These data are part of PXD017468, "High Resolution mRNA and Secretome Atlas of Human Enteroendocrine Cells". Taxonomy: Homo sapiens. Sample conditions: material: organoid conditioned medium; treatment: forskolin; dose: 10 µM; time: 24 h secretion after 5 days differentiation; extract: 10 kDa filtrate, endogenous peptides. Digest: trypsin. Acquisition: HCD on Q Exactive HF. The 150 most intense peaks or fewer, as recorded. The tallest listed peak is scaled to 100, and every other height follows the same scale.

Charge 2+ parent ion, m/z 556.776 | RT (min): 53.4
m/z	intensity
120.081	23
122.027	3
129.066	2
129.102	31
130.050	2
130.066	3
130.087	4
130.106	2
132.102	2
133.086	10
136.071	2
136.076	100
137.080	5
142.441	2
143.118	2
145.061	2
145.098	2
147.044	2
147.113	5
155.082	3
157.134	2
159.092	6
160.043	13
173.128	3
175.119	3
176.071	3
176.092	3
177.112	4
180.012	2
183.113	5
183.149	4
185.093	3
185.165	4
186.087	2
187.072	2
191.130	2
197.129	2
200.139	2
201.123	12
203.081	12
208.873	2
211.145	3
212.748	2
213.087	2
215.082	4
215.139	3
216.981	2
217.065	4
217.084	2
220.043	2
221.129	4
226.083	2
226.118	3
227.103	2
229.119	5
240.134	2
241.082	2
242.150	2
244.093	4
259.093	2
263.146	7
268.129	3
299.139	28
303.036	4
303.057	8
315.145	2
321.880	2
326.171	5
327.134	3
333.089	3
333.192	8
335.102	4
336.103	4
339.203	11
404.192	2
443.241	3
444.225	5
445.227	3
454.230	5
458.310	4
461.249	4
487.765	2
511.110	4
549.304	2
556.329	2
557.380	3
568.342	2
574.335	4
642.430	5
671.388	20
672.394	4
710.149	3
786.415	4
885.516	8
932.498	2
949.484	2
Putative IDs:
1. YYDPLQWK (prob. 98%)
Mods: none
Chemical formula: C55H73N11O14
Explained intensity: 49%
Protein match: Secretogranin-1 (CHGB, P05060)
Cleavage: one end was not made by the enzyme
Matched peaks:
immonium Y 136.08
y1-H2O 129.10
a2 299.14
y5 671.39
internal PLQ 339.20
y2 333.19
immonium W 159.09
y3-NH3 444.23
y1 147.11
immonium Y 13C 137.08
internal DPLQ 454.23
internal DPL 326.17
y1-NH3 130.09
y3 461.25
y6 786.42
y5 13C 672.39
y4 574.34
y3-H2O 443.24
b2 327.13
y3-NH3 13C 445.23
y4-H2O 556.33
y7 949.48